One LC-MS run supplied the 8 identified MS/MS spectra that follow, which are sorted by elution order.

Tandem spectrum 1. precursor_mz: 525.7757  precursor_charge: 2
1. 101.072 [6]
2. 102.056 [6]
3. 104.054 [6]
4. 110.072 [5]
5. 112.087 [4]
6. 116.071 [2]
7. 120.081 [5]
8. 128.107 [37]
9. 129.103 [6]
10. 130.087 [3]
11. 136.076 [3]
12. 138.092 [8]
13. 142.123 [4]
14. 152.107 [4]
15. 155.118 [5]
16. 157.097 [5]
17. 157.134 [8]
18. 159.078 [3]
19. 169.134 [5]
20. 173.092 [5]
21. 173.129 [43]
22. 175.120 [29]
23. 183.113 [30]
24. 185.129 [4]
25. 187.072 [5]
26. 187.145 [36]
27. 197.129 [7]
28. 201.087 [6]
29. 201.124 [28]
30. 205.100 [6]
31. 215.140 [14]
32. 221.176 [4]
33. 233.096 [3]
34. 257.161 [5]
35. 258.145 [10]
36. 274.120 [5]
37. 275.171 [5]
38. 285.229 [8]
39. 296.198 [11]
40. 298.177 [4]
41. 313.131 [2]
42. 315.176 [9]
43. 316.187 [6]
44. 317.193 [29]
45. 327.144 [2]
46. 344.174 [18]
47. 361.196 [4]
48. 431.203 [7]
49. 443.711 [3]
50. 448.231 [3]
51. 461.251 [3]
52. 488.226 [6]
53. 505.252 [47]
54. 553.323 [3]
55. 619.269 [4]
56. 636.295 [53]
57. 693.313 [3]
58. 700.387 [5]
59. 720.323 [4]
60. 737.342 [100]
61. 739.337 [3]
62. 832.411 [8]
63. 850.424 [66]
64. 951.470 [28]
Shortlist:
- VTLTMGSWR | 99%
Peak labels: 104.054 is immonium M | 112.087 is immonium R-NH3 | 173.129 is a2 | 175.120 is y1 | 183.113 is b2-H2O | 187.145 is int TL-CO | 197.129 is int TL-H2O | 201.124 is b2 | 205.100 is int TM-CO | 215.140 is int TL | 233.096 is int TM | 274.120 is int SW | 296.198 is b3-H2O | 298.177 is int TLT-H2O | 316.187 is int TLT | 344.174 is y2-NH3 | 361.196 is y2 | 431.203 is y3-NH3 | 448.231 is y3 | 488.226 is y4-NH3 | 505.252 is y4 | 619.269 is y5-NH3 | 636.295 is y5 | 720.323 is y6-NH3 | 737.342 is y6 | 832.411 is y7-H2O | 850.424 is y7 | 951.470 is y8

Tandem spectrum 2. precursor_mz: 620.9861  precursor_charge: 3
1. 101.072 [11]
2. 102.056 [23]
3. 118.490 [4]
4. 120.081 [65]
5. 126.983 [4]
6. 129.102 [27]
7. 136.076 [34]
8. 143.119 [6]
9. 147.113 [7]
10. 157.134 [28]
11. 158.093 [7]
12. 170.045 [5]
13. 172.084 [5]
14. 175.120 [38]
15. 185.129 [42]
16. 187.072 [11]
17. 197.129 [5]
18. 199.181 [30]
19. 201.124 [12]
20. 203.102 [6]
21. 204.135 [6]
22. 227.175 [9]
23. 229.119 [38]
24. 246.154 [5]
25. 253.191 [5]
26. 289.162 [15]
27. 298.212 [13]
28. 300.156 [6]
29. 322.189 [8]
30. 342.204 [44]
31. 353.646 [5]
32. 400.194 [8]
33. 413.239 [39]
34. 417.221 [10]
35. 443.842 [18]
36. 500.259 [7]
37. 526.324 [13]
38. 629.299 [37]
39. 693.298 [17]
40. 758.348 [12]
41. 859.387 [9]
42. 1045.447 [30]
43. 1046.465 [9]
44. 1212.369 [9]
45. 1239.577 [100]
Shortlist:
- LAIIDLIGETEEM(+15.99)QNR | 90%
Peak labels: 101.072 is immonium Q | 102.056 is immonium E | 157.134 is a2 | 158.093 is y1-NH3 | 175.120 is y1 | 185.129 is b2 | 289.162 is y2 | 298.212 is b3 | 300.156 is int IGE | 342.204 is int IID | 400.194 is y3-NH3 | 413.239 is int AIID | 417.221 is y3 | 500.259 is y4-CH4SO | 526.324 is b5 | 629.299 is y5-CH4SO | 693.298 is y5 | 758.348 is y6-CH4SO | 859.387 is y7-CH4SO

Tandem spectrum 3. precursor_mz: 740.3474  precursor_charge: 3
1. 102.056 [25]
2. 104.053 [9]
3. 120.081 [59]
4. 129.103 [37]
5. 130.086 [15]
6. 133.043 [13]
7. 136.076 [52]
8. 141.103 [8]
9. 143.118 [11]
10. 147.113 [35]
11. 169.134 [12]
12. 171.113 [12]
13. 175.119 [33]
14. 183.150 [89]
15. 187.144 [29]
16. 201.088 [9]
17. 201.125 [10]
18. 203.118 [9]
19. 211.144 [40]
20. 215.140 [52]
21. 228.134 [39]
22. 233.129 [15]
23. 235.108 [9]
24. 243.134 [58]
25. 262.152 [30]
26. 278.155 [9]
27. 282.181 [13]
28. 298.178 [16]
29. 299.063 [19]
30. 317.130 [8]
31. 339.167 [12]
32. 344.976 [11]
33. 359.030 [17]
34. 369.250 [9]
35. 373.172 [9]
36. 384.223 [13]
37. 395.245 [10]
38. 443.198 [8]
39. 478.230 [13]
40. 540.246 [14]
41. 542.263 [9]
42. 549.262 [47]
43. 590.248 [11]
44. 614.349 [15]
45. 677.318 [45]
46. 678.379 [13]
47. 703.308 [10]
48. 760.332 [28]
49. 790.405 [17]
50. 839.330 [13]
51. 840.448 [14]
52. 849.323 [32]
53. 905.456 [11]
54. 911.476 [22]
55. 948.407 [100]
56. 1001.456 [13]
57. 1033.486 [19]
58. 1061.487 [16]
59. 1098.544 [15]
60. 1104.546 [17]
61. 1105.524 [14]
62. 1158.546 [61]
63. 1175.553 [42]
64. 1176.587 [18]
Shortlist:
- MGGAC(+57.02)IGSDLVPLSTGYDFMK | 99%
Peak labels: 104.053 is immonium M | 120.081 is immonium F | 129.103 is y1-H2O | 130.086 is y1-NH3 | 133.043 is immonium C(cam) | 136.076 is immonium Y | 147.113 is y1 | 278.155 is y2 | 298.178 is int PLS | 317.130 is b4 | 373.172 is int IGSD | 540.246 is y4 | 590.248 is b6 | 703.308 is y5 | 760.332 is y6 | 849.323 is b9 | 948.407 is y8 | 1061.487 is b11 | 1158.546 is b12
Another precursor seems to contribute: LEMSVVGINVAAENLQASESR/3 at m/z 739.71, with 175.119 is y1 | 243.134 is b2 | 262.152 is y2 | 478.230 is y4 | 549.262 is y5 | 677.318 is y6 | 790.405 is y7 | 1033.486 is y9

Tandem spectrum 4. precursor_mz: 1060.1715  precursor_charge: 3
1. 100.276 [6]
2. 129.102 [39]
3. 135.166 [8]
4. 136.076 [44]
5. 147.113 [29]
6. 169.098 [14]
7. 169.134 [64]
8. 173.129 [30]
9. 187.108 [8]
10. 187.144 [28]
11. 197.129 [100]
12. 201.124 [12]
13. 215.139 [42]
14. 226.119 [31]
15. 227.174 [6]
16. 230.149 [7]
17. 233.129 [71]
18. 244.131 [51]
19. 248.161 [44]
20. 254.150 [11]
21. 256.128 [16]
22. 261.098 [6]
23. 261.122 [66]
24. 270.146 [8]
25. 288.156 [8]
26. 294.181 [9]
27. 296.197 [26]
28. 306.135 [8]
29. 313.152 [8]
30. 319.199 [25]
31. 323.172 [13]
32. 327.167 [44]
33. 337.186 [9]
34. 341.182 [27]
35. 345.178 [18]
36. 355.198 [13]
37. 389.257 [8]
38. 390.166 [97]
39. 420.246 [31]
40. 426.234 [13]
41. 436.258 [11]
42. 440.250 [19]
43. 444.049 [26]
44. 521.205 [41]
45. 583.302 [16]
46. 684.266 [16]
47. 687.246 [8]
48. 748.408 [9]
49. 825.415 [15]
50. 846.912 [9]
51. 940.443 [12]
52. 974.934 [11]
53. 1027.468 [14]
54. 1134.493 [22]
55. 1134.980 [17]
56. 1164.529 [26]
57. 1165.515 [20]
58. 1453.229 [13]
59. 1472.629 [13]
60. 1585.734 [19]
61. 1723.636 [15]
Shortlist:
- ITVSGVSAPVPYEMYLC(+57.02)FHSDGNAYTATK | 90%
Peak labels: 129.102 is y1-H2O | 136.076 is immonium Y | 147.113 is y1 | 187.144 is a2 | 197.129 is b2-H2O | 215.139 is b2 | 226.119 is int VSG-H2O | 230.149 is y2-H2O | 244.131 is int VSG | 248.161 is y2 | 256.128 is int SAP | 270.146 is int TVS-H2O | 288.156 is int TVS | 294.181 is int PVP | 296.197 is b3-H2O | 319.199 is y3 | 345.178 is int TVSG | 355.198 is int VSAP | 390.166 is int PYE | 420.246 is y4 | 440.250 is b5-H2O | 521.205 is int PYEM | 684.266 is int PYEMY | 825.415 is y8 | 940.443 is y9 | 1027.468 is y10 | 1134.493 is y19 2+ | 1164.529 is y11

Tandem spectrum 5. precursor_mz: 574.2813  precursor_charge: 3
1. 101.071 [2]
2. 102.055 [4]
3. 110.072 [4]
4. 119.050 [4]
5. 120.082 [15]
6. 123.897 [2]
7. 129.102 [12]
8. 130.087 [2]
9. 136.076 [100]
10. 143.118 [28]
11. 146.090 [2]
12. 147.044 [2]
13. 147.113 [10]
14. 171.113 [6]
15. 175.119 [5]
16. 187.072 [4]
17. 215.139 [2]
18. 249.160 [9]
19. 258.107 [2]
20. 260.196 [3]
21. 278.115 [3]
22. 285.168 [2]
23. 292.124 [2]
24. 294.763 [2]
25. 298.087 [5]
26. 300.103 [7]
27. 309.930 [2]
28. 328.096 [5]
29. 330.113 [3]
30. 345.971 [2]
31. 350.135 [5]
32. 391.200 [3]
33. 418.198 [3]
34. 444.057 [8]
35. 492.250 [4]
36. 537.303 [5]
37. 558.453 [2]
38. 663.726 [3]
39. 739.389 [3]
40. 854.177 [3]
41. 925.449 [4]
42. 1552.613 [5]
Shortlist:
- GLEGYIYADAMNYLK | 90%
Peak labels: 102.055 is immonium E | 129.102 is y1-H2O | 130.087 is y1-NH3 | 136.076 is immonium Y | 143.118 is a2 | 147.113 is y1 | 171.113 is b2 | 187.072 is int EG | 258.107 is int ADA | 260.196 is y2 | 278.115 is int NY | 350.135 is int EGY | 391.200 is int NYL | 537.303 is y4 | 739.389 is y6 | 925.449 is y8

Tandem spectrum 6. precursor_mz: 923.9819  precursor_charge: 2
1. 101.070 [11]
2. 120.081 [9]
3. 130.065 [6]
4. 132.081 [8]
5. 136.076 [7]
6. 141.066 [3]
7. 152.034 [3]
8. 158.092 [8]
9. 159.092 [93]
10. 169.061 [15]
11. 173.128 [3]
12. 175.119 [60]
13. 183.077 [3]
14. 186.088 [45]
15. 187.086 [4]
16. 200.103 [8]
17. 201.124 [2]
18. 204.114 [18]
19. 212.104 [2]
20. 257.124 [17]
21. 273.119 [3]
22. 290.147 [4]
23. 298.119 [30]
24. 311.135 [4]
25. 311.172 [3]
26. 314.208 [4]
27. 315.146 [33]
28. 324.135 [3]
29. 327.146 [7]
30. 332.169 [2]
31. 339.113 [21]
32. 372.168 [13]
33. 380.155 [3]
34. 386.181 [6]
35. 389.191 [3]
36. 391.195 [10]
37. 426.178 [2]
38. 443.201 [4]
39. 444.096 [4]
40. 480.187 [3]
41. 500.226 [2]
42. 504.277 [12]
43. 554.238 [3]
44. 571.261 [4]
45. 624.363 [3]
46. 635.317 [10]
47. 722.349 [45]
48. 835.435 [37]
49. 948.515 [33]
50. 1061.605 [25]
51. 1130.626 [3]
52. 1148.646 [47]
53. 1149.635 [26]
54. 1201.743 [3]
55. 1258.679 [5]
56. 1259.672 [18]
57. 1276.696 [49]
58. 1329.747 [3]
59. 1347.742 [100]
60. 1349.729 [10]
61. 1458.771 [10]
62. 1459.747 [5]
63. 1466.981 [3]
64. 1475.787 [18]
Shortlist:
- GQWQAQSLLLSMLTDR | 99%
Peak labels: 101.070 is immonium Q | 158.092 is a2 | 159.092 is immonium W | 169.061 is b2-NH3 | 173.128 is int SL-CO | 175.119 is y1 | 186.088 is b2 | 200.103 is int QA | 201.124 is int SL | 273.119 is y2-NH3 | 290.147 is y2 | 314.208 is int SLL | 315.146 is int QW | 372.168 is b3 | 386.181 is int WQA | 391.195 is y3 | 443.201 is int QWQ | 500.226 is b4 | 504.277 is y4 | 554.238 is b5-NH3 | 571.261 is b5 | 635.317 is y5 | 722.349 is y6 | 835.435 is y7 | 948.515 is y8 | 1061.605 is y9 | 1130.626 is y10-H2O | 1148.646 is y10 | 1258.679 is y11-H2O | 1259.672 is y11-NH3 | 1276.696 is y11 | 1347.742 is y12 | 1458.771 is y13-NH3 | 1475.787 is y13

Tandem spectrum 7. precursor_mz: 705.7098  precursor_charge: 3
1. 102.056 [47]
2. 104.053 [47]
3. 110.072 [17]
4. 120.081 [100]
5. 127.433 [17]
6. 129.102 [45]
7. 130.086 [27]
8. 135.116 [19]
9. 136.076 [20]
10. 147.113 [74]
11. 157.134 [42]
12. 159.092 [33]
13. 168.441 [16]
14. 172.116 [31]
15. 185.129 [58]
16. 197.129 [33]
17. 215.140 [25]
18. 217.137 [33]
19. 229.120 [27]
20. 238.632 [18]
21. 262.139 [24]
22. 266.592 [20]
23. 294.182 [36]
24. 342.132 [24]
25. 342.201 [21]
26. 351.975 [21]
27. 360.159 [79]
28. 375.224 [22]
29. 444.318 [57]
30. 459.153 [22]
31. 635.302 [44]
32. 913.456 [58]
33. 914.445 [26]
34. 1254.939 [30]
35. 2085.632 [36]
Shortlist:
- KVINPMDDIEIMDLLLDK | 90%
Peak labels: 102.056 is immonium E | 104.053 is immonium M | 129.102 is y1-H2O | 130.086 is y1-NH3 | 147.113 is y1 | 262.139 is y2 | 342.201 is b6 2+ | 360.159 is int IMD | 375.224 is y3 | 459.153 is int PMDD | 913.456 is b8

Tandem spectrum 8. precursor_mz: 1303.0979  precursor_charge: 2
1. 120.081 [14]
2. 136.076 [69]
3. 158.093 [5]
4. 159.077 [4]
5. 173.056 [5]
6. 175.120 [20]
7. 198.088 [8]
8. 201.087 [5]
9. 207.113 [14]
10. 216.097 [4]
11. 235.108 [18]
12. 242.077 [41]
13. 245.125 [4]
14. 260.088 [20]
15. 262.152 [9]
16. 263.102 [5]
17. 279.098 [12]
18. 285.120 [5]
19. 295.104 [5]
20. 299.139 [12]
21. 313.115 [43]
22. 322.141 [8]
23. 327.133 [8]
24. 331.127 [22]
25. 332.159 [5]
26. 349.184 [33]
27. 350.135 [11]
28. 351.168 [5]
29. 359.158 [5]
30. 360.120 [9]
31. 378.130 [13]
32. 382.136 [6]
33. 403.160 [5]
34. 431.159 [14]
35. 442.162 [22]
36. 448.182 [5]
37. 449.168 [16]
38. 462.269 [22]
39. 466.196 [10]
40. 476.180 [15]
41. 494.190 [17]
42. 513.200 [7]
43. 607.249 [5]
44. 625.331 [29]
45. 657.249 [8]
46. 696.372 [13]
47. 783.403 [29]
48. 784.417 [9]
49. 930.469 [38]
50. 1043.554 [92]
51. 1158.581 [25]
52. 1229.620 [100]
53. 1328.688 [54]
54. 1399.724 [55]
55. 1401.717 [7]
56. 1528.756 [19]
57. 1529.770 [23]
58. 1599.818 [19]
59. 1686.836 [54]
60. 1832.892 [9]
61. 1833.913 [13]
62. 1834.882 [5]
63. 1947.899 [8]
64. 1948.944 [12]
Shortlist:
- DGSAYYDFSAEAVADLFSAYISSR | 99%
Peak labels: 120.081 is immonium F | 136.076 is immonium Y | 158.093 is y1-NH3 | 159.077 is int SA | 173.056 is b2 | 175.120 is y1 | 198.088 is int GSA-H2O | 201.087 is int AE | 207.113 is int AY-CO | 216.097 is int GSA | 235.108 is int AY | 242.077 is b3-H2O | 245.125 is y2-NH3 | 260.088 is b3 | 262.152 is y2 | 263.102 is int DF | 279.098 is int YD | 299.139 is int YY-CO | 313.115 is b4-H2O | 322.141 is int SAY | 327.133 is int YY | 331.127 is b4 | 332.159 is y3-NH3 | 349.184 is y3 | 350.135 is int DFS | 359.158 is int SAEA | 442.162 is int YYD | 462.269 is y4 | 466.196 is a5 | 476.180 is b5-H2O | 494.190 is b5 | 513.200 is int AYYD | 625.331 is y5 | 657.249 is b6 | 696.372 is y6 | 783.403 is y7 | 930.469 is y8 | 1043.554 is y9 | 1158.581 is y10 | 1229.620 is y11 | 1328.688 is y12 | 1399.724 is y13 | 1528.756 is y14 | 1529.770 is y14 13C | 1599.818 is y15 | 1686.836 is y16 | 1833.913 is y17 | 1948.944 is y18

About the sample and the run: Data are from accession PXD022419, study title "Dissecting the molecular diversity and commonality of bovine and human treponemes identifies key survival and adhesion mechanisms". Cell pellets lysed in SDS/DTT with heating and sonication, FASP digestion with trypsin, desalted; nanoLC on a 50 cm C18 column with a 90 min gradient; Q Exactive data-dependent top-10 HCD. Sample conditions: material: cell pellet. The sample was digested using trypsin. Instrument used: Q Exactive.